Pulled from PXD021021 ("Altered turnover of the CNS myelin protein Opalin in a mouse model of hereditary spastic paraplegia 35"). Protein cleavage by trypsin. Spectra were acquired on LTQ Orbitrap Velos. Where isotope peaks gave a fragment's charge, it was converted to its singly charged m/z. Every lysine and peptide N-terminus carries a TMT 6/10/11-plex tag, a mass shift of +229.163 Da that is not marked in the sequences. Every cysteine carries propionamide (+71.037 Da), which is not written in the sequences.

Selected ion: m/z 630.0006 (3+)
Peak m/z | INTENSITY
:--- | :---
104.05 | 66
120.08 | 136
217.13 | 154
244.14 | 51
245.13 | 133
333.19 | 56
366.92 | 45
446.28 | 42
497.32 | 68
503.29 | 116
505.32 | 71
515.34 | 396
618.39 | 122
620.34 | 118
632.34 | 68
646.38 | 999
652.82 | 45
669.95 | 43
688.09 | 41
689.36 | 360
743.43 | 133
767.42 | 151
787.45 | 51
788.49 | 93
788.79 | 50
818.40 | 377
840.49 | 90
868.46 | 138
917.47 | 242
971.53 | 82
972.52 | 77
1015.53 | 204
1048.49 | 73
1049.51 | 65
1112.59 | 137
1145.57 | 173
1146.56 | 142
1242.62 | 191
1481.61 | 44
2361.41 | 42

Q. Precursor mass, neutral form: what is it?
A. Computed: 1886.980 Da. Method: (m/z − 1.00728) × 3.

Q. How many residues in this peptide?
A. Residues: 16.

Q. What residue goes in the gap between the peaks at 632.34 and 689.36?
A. That is a gap of 57.02, so it matches glycine (G) (residue mass 57.02).

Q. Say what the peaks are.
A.
y3	333.19
y5	503.29
y6	632.34
y7	689.36
y8	818.40
y9	917.47
y11	1145.57
y12	1242.62
b3	515.34
b4	646.38
b5	743.43
b6	840.49
b7	971.53
y2-18	244.14
y2-17	245.13
b3-18	497.32
a4	618.39
immonium M	104.05

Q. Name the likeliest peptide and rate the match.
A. LATMPPMVEGEGLASR
Match confidence: near certain, 99%
Other contenders: none close

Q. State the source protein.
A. Ankyrin-2 (Ank2, Q8C8R3), residues 1014 to 1029.

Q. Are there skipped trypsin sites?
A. No.